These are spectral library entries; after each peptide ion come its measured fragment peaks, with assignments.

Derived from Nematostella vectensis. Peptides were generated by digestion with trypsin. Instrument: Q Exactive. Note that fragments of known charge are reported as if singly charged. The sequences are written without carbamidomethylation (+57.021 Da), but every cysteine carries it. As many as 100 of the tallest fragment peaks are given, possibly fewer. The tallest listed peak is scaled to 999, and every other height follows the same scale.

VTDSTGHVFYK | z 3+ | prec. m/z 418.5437
87.100 70
88.040 49 immonium D
102.055 58
104.053 179
104.571 38
110.072 602 immonium H
111.092 76
120.081 413 immonium F
127.051 49
128.107 552
129.066 235
129.102 999 y1-H2O
130.050 49
130.086 584 y1-NH3
136.076 422 immonium Y
138.091 89
141.102 50
147.113 725 y1
155.118 62
157.060 47
161.046 38
161.093 52 ST-CO internal
169.134 85
171.076 327 ST-H2O internal
173.129 822 a2
175.072 201 DS-CO internal
175.119 180
185.165 213
187.144 172
189.087 446 ST internal
201.123 385 b2
203.065 53 DS internal
215.139 81
217.082 434 TD internal
217.139 48
233.163 41
267.109 80
269.105 45
272.410 42
286.104 49
292.167 44 y2-H2O
294.157 56 GHV internal
310.177 285 y2
312.178 72
332.236 39
347.188 74 y5^2
375.699 79 y6^2
395.209 42
412.200 51
441.224 49 GHVF internal
443.219 93
457.247 416 y3
482.237 82
542.282 84
556.309 319 y4
568.769 160 y10-H2O^2
597.264 86
620.331 145
622.330 180
634.322 71
676.498 50
698.305 73 b7
744.324 75
750.392 391 y6
845.374 74
851.435 81
851.444 364 y7
907.390 50
938.468 372
938.475 472 y8
1053.501 350 y9
1139.590 474
1154.543 272 y10
Match confidence: 99%

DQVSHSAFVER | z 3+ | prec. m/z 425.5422
88.040 148 a1
98.024 12
104.053 14
108.099 13
110.071 173 immonium H
115.050 16
116.070 13
120.081 167 immonium F
127.087 362
127.101 10
129.066 12
129.102 129
133.061 210
136.076 16
147.113 40
154.867 10
171.113 65
173.799 10
175.090 183
175.119 168 y1
181.060 16
181.096 12
199.107 20
203.085 49
207.088 11
209.056 12
225.099 140
227.066 70 b2-NH3
238.118 21
244.093 125 b2
249.160 14
251.151 35
280.129 17
287.178 18
294.120 12 SHS-H2O internal
304.161 70 y2
306.156 13
312.129 16 SHS internal
358.865 14
393.723 11
403.230 111 y3
407.208 11
437.187 11
479.258 12
492.293 57
492.755 23
502.311 17
510.316 19
511.932 13
516.266 50 y9^2
527.777 48
550.297 103 y4
559.807 105
560.297 27
562.776 15
573.345 60
575.262 12
591.363 18
621.335 122 y5
686.429 40
708.368 244 y6
723.566 12
827.417 111 y7-H2O
844.395 12
845.425 165 y7
873.472 158
893.420 14
914.449 85 y8-H2O
932.459 141 y8
974.521 440
1066.674 13
1071.572 999
1142.558 78 y10-NH3
Match confidence: 99%

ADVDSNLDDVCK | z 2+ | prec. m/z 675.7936
101.071 291
102.056 129
104.053 130
110.072 226
120.081 192
128.107 152
129.102 742 y1-H2O
130.086 224 y1-NH3
133.043 177 immonium C(cam)
136.076 334
141.066 279
143.118 123
147.113 414 y1
159.076 232 a2
159.090 79
169.097 129
171.113 58
172.072 139
173.129 238
175.119 148
179.049 360
183.113 57
185.092 101
187.071 623 b2
187.108 285
188.070 280
197.130 173
199.180 229
200.139 171
201.124 229
202.083 61
205.097 204
213.087 103
215.103 329
215.138 319
216.099 153
217.082 151
225.123 118
227.175 217
228.135 303
229.118 122
240.134 226
244.166 94
247.131 56
251.149 164
258.145 175 a3
271.141 295
278.117 348
286.139 181 b3
288.124 139
301.102 166
307.143 716 y2
311.173 116
318.131 322
329.182 139
330.129 113 DVD internal
353.181 204
356.229 97
384.224 316
388.209 155
398.240 247
401.167 135 b4
406.213 215 y3
412.221 173
413.201 108
414.189 114
431.216 327
449.182 113
452.286 203
469.313 267
480.283 233
495.327 100
497.307 444
521.241 305 y4
541.261 100
544.298 114
545.230 58
567.347 144
632.390 253
636.264 643 y5
658.335 132
705.311 128
749.350 423 y6
765.370 116
816.332 98
836.410 207
863.390 326 y7
891.517 79
931.474 120
932.459 108
950.424 628 y8
965.455 157
980.424 150
1005.591 56
1017.499 180
1065.453 999 y9
1090.473 84
1120.537 105
1148.538 196
1151.518 270
Match confidence: 99%

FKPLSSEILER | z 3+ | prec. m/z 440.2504
101.071 35
102.055 201 immonium E
104.053 24
110.071 57
115.087 136
116.071 25
120.081 512 immonium F
127.087 20
129.066 22
129.102 647
130.050 30
130.086 33
130.097 12
136.076 71
147.113 65
157.061 21 SS-H2O internal
157.097 22
157.134 41
158.092 54 y1-NH3
171.112 18
173.128 23 LS-CO internal
175.071 22 SS internal
175.119 444 y1
183.149 259 PL-CO internal
185.165 45
189.087 39 SE-CO internal
197.129 55
199.071 61 SE-H2O internal
199.107 23
199.180 64 IL-CO internal
201.123 25 LS internal
209.126 48 y3^2
211.144 181 PL internal
213.160 66
215.139 60 EI-CO internal
217.082 96 SE internal
226.118 24
227.103 25
227.175 44 IL internal
229.661 47
231.148 24
233.164 37
243.133 57 EI internal
249.158 12
250.666 51
269.124 40
276.171 92 b2
280.165 46 PLS-H2O internal
286.149 29 y2-H2O
287.134 54 y2-NH3
298.175 140 PLS internal
304.161 359 y2
327.206 23
328.165 28
349.188 26
363.202 23
367.195 35
367.234 52
381.214 20
382.208 42
385.206 54 PLSS internal
400.219 49 y3-NH3
415.197 22
417.245 999 y3
419.759 21
454.265 34
459.255 70
469.276 31 b4-NH3
478.227 26
486.256 21
496.239 44
504.219 26
513.296 36 y4-NH3
514.252 78 PLSSE internal
530.330 642 y4
532.216 84
538.302 12
541.297 31
545.345 17
571.319 40
596.267 29
631.381 18
635.352 22
641.357 101 y5-H2O
643.349 33 b6-NH3
659.371 196 y5
670.350 29
681.355 33
724.323 21
728.387 21 y6-H2O
746.401 108 y6
753.389 24
771.405 23 b7-H2O
772.389 23 b7-NH3
789.411 114 b7
797.409 19
815.419 24 y7-H2O
833.432 110 y7
946.519 32 y8
1153.653 17 y10-H2O
Match confidence: 95%

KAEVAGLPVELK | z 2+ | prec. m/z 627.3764
101.071 16
101.108 51 a1
102.055 59 immonium E
104.053 66
110.072 46
116.071 13
120.081 40
129.102 673 y1-H2O
130.086 101 y1-NH3
131.082 15
136.076 31
147.113 150 y1
155.118 37
157.134 93
158.100 55
169.134 42
171.077 13
173.093 17
173.129 37
175.119 27
181.072 13
182.129 17 b2-H2O
183.113 29 b2-NH3
185.128 61
197.128 42
199.108 48
200.139 63 b2
201.087 13
201.124 53
203.121 151
213.124 10
215.140 11
222.123 13
227.103 68
229.119 11
231.116 65
232.115 31
240.133 70
242.113 56
242.188 15 y2-H2O
246.181 33
260.197 172 y2
294.155 11
311.171 50 b3-H2O
312.155 28 b3-NH3
326.170 88 PVE internal
329.182 52 b3
339.167 10
353.220 31
371.229 54 y3-H2O
383.726 44 b8^2
389.240 32 y3
400.258 16 a4
410.242 12 b4-H2O
428.251 62 b4
439.254 32 LPVE internal
471.293 12 a5
499.290 26 b5
568.304 11
584.335 47
585.361 245 y5
607.953 14
644.299 13
669.394 186 b7
691.361 32
695.373 28
698.441 13 y6
713.377 11
718.846 12
736.397 42
755.466 160 y7
804.440 10
826.505 197 y8
865.504 39
883.468 56
909.502 130
925.571 118 y9
932.933 12
933.454 11
977.490 12
993.526 12
994.548 193 b10
1054.612 124 y10
1068.529 12
1107.636 17 b11
1125.646 96 y11
1127.662 10
1235.717 102
1253.747 999 p
1951.913 124
Match confidence: 99%

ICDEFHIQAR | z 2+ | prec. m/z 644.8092
91.055 35
101.071 53 immonium Q
104.053 16
106.050 35
110.071 121 immonium H
119.049 37
120.081 48 immonium F
129.102 160
130.050 15
130.086 43
131.118 183
133.043 58 immonium C(cam)
136.076 625
143.118 49
147.113 67
157.133 44
169.134 380
171.113 38
171.149 50
175.119 120 y1
185.055 14
185.165 36
191.118 16
196.144 43
197.128 330
199.144 41
200.103 35 QA internal
200.139 13
201.124 17
214.118 13
214.155 98 IQ-CO internal
224.138 15
226.118 56
235.120 14
235.143 15
242.149 53 IQ internal
246.127 79 a2
246.156 99 y2
251.102 41
257.097 73
269.113 247
274.122 146 b2
276.065 93 CD internal
296.159 38
298.140 36
310.212 20
312.682 18 y5^2
313.187 62 IQA internal
356.191 88
357.248 15
374.214 216 y3
381.709 16
386.214 48 y6^2
389.144 67 b3
405.106 104 CDE internal
416.210 14
441.731 44 y7-H2O^2
460.731 15
487.301 189 y4
496.267 14
501.265 17
505.250 63
516.223 18
518.191 38 b4
521.725 18
579.248 91
579.757 114 y9-NH3^2
586.295 18
604.317 40
607.326 15 y5-NH3
617.271 16
624.357 370 y5
636.789 14
670.376 37
675.353 13
689.231 34
721.370 14
762.413 156
771.426 235 y6
774.318 37 a6
802.311 79 b6
864.330 52
876.462 87
887.418 18
900.464 136 y7
902.445 118
915.394 18 b7
920.466 101
921.457 63
979.349 96
998.462 13 y8-NH3
1001.515 30
1015.492 572 y8
1019.525 202
1046.561 37
1047.534 14
1090.541 16
1092.442 181
1175.525 999 y9
1269.696 114
Match confidence: 99%